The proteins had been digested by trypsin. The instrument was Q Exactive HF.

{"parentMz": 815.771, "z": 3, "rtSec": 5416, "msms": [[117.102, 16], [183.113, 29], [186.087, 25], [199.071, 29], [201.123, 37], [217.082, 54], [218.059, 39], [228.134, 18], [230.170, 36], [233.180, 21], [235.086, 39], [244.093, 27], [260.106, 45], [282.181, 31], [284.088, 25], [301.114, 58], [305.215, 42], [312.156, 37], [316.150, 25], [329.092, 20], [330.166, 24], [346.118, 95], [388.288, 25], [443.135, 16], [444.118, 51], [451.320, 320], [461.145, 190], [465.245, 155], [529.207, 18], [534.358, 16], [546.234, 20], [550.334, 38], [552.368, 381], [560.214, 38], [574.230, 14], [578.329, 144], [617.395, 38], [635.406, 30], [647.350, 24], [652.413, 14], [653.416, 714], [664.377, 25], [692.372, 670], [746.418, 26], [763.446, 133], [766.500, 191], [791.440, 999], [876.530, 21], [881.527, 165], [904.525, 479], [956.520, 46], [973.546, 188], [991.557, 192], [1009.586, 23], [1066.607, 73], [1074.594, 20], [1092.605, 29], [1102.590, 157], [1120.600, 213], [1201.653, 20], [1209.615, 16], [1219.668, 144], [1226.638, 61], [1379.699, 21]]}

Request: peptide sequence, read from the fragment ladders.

In neutral form, the 3+ precursor at m/z 815.771 has a mass of 2444.291 Da.

The y ions, taken from the C-terminus, build up from water plus a proton (19.018):
y1 451.320: +432.302 = K(+304.21)
y2 552.368: +101.048 = T
y3 653.416: +101.048 = T
y4 766.500: +113.084 = L/I
y5 881.527: +115.027 = D
y6 1009.586: +128.059 = Q
y7 1066.607: +57.021 = G
y8 1226.638: +160.031 = C(+57.02)
What is left from the last y ion to MH+: 1218.66 = an open gap

Take a proton (1.007) as the start and read the b series from the N-terminus:
b1 465.245: +464.238 = C(+57.02) with the terminal +304.21
b2 578.329: +113.084 = L/I
b3 692.372: +114.043 = N
b4 791.440: +99.068 = V
b5 904.525: +113.085 = L/I
b6 991.557: +87.032 = S
b7 1120.600: +129.043 = E
b8 1219.668: +99.068 = V
b9 1379.699: +160.031 = C(+57.02)

Answer: the peptide is [+304.2071]-C[+57.0215]INVLSEVC[+57.0215]GQDITTK[+304.2071], with calculated mass 2444.290 Da. The mass differences alone cannot distinguish L from I.

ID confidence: confident
Ions assigned: y_1 (451.320), y_2 (552.368), y_3 (653.416), y_4 (766.500), y_5 (881.527), y_6 (1009.586), y_7 (1066.607), y_8 (1226.638), b_1 (465.245), b_2 (578.329), b_3 (692.372), b_4 (791.440), b_5 (904.525), b_6 (991.557), b_7 (1120.600), b_8 (1219.668), b_9 (1379.699), y_2-H2O (534.358), y_3-H2O (635.406), y_8-NH3 (1209.615), b_6-H2O (973.546), b_7-H2O (1102.590), b_8-H2O (1201.653), a_2 (550.334), a_3 (664.377), a_4 (763.446), a_5 (876.530), a_7 (1092.605), int(LS-H2O) (183.113), int(GQ) (186.087), int(SE-H2O) (199.071), int(LS) (201.123), int(SE) (217.082), int(C[+57.0215]G) (218.059), int(IN) (228.134), int(QD) (244.093), int(VC[+57.0215]) (260.106), int(GQD) (301.114), int(LSE-H2O) (312.156), int(SEV) (316.150), int(LSE) (330.166), int(C[+57.0215]GQ) (346.118), int(C[+57.0215]GQD) (461.145), intact tag (305.215)